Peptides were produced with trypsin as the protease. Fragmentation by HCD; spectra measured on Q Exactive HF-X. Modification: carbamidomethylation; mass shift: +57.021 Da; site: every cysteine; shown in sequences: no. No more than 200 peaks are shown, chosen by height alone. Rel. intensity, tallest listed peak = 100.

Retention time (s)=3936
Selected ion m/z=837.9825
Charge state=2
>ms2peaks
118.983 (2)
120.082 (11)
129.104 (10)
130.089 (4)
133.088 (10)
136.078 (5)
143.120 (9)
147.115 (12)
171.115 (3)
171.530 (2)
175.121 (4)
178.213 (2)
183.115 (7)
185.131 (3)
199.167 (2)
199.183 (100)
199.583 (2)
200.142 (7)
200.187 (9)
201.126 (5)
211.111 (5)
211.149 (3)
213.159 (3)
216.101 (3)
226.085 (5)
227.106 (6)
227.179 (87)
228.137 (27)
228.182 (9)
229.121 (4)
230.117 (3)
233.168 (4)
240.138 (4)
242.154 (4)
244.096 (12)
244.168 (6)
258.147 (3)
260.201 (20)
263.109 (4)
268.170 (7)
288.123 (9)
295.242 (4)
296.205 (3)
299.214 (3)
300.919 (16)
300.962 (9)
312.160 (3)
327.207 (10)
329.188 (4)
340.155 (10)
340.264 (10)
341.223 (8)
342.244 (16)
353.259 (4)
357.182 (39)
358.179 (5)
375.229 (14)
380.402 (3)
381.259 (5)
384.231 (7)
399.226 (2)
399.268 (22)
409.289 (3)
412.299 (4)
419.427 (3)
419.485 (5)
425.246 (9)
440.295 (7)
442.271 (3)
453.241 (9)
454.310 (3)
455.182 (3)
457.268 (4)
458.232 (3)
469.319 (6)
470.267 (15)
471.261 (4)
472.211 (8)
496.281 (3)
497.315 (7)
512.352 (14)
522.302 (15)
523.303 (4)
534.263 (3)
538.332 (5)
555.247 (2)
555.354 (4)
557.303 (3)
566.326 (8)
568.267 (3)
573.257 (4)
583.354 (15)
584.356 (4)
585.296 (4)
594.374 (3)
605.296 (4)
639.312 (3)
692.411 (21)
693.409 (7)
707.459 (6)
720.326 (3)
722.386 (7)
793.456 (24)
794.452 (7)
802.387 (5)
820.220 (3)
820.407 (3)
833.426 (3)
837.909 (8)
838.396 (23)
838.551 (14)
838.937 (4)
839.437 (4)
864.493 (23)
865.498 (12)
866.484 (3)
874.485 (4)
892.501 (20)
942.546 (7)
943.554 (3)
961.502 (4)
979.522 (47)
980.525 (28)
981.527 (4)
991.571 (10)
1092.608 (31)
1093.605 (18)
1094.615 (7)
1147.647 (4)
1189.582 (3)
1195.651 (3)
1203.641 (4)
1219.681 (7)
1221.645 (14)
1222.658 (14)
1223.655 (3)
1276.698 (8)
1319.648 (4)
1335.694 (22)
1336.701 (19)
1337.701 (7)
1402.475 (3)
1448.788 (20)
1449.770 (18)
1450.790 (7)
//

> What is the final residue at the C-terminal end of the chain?
Lysine (K)

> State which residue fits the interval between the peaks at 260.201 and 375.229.
Taking the difference yields 115.028, in agreement with aspartate (D), residue mass 115.027.

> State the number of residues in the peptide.
Peptide length = 15 residues.

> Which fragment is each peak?
147.115 (y1 +K), 260.201 (y2 +L), 375.229 (y3 +D), 522.302 (y4 +F), 692.411 (y6 +GL), 793.456 (y7 +T), 864.493 (y8 +A), 979.522 (y9 +D), 1092.608 (y10 +L), 1221.645 (y11 +E), 1335.694 (y12 +N), 1448.788 (y13 +L), 227.179 (b2 +LI), 340.264 (b3 +L), 454.310 (b4 +N), 583.354 (b5 +E), 129.104 (y1-18), 130.089 (y1-17), 1203.641 (y11-18), 566.326 (b5-17), 199.183 (a2), 555.354 (a5), 143.120 (internal GL-28), 171.115 (internal GL), 200.142 (internal LN-28), 201.126 (internal LD-28), 216.101 (internal NE-28), 226.085 (internal NE-18), 228.137 (internal LN), 229.121 (internal LD), 230.117 (internal ATG), 244.096 (internal NE), 263.109 (internal FD), 288.123 (internal DAT), 341.223 (internal ILN), 357.182 (internal LNE), 470.267 (internal ILNE), 472.211 (internal NELD), 120.082 (imm(F)), 200.187 (a2 isotope), 228.182 (b2 isotope), 523.303 (y4 isotope), 584.356 (b5 isotope), 693.409 (y6 isotope), 865.498 (y8 isotope), 980.525 (y9 isotope), 981.527 (y9 2nd isotope), 1093.605 (y10 isotope), 1094.615 (y10 2nd isotope), 1222.658 (y11 isotope), 1223.655 (y11 2nd isotope), 1336.701 (y12 isotope), 1337.701 (y12 2nd isotope)

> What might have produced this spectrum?
LILNELDATGLFDLK (prob. 99%)

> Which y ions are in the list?
y1, y2, y3, y4, y6, y7, y8, y9, y10, y11, y12 and y13.

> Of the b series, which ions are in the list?
b2, b3, b4 and b5.

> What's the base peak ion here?
What appears at m/z 199.183 is a2, namely the first 2 residues (LI), charge 1+, minus CO.

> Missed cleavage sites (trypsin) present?
No, none.